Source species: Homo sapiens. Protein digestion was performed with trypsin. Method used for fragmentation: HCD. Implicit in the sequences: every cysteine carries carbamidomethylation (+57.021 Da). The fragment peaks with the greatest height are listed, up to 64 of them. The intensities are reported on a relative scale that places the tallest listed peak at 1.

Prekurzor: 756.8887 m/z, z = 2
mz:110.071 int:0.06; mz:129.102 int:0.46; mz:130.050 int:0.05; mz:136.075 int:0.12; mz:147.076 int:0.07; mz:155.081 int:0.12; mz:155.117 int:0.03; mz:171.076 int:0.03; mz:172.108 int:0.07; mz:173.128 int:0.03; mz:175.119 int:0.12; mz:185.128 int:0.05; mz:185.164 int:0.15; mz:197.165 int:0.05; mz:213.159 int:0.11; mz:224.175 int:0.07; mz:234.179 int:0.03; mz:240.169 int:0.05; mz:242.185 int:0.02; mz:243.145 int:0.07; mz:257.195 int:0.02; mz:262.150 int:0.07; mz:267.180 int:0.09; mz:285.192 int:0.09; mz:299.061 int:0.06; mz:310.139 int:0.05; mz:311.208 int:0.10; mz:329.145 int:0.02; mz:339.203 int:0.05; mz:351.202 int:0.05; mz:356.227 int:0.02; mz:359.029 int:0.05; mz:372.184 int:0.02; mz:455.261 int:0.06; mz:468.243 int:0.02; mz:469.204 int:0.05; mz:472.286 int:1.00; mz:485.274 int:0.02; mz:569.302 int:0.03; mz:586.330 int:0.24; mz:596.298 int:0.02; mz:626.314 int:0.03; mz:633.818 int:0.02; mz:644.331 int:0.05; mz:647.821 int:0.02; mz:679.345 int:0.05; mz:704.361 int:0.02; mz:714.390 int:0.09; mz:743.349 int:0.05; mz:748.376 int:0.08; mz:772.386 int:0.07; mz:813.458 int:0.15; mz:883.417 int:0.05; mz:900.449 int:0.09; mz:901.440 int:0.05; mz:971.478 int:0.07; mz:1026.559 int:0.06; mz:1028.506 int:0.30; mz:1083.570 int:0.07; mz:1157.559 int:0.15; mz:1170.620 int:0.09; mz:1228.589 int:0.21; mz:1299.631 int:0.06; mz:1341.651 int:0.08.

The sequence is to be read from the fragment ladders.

Charge 2+ and m/z 756.8887 put the neutral mass of the precursor at 1511.763 Da.

y-ion ladder, read starting at the C-terminus, from H2O plus a proton (19.018):
y1 175.119: +156.101 = R
y2 262.150: +87.031 = S
y4 472.286: +210.136 = a gap, perhaps L/I + P
y6 644.331: +172.045 = a gap, perhaps D + G
y7 772.386: +128.055 = Q
y8 900.449: +128.063 = Q
y9 971.478: +71.029 = A
y10 1028.506: +57.028 = G
y11 1157.559: +129.053 = E
y12 1228.589: +71.030 = A
From the last y ion to the whole peptide (MH+): 284.18 = a gap, perhaps K + R

From the N-terminus, the b series, with one proton (1.007) as its origin:
b1 172.108: +171.101 = K with the terminal +43.01
b2 285.192: +113.084 = L/I
b3 356.227: +71.035 = A
b4 485.274: +129.047 = E

From these steps alone: [+43.0058]-KLAEGAQQ(172.045 Da)(210.136 Da)SR. Read L as L or I.

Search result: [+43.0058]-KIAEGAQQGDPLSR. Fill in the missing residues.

Gap 172.045 -> GD (172.048)
Gap 210.136 -> PL (210.137)
Calculated mass 1511.769 Da; observed 1511.763 Da.

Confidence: 0.99
Fragment ions: 472.29 y4, 1028.51 y10, 1228.59 y12, 1157.56 y11, 175.12 y1, 285.19 b2, 900.45 y8, 267.18 b2-H2O, 748.38 precursor-NH3++, 1341.65 y13, 971.48 y9, 262.15 y2, 172.11 b1, 772.39 y7, 455.26 y4-NH3, 644.33 y6, 883.42 y8-NH3, 185.13 IA internal, 339.20 b3-NH3, 569.30 y5-H2O, 626.31 b12++, 257.20 a2, 468.24 b4-NH3, 356.23 b3, 329.15 AEGA internal, 485.27 b4, 596.30 b6-NH3